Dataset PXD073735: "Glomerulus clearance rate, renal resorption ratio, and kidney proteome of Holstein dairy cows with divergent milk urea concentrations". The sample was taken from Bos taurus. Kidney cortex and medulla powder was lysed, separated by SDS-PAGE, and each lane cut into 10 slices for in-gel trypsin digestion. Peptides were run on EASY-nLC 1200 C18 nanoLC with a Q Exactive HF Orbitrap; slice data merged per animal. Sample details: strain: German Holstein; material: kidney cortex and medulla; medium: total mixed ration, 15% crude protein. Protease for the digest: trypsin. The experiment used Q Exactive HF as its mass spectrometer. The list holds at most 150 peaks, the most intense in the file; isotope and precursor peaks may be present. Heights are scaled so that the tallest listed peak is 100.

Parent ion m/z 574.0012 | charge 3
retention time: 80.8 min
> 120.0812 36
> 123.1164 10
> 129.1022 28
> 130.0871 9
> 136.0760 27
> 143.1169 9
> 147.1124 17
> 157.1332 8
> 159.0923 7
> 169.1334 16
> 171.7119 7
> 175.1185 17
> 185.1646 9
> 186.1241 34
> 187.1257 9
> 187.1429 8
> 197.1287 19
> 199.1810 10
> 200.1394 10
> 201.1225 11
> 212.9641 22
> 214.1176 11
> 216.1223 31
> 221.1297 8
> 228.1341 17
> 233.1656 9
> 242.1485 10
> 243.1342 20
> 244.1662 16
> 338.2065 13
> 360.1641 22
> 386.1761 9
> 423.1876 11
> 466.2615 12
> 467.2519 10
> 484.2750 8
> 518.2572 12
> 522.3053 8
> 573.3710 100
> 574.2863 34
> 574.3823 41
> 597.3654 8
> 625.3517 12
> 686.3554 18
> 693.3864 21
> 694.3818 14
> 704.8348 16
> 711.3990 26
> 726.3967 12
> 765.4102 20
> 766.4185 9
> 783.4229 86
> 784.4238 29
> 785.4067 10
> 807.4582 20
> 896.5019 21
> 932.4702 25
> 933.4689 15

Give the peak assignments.
147.1124 (y_1 +K) | 625.3517 (y_5) | 726.3967 (y_6 +T) | 783.4229 (y_7 +G) | 896.5019 (y_8 +L) | 242.1485 (b_2 +QL) | 484.2750 (b_4 +LE) | 597.3654 (b_5 +L) | 711.3990 (b_6 +N) | 129.1022 (y_1-H2O) | 130.0871 (y_1-NH3) | 765.4102 (y_7-H2O) | 338.2065 (b_3-NH3) | 466.2615 (b_4-H2O) | 467.2519 (b_4-NH3) | 693.3864 (b_6-H2O) | 807.4582 (b_7-NH3) | 423.1876 (internal-GTYT) | 136.0760 (immonium Y) | 766.4185 (y_7-H2O iso1) | 784.4238 (y_7 iso1)

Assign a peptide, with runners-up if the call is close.
  QLLELNLLGTYTLTK, 99%

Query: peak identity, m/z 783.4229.
For m/z 783.4229, the assignment is y_7: the last 7 residues (GTYTLTK), charge 1+.

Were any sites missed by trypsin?
Missed cleavages: none.

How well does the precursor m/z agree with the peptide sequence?
Theoretical m/z 574.0012; mass error 0.0 ppm.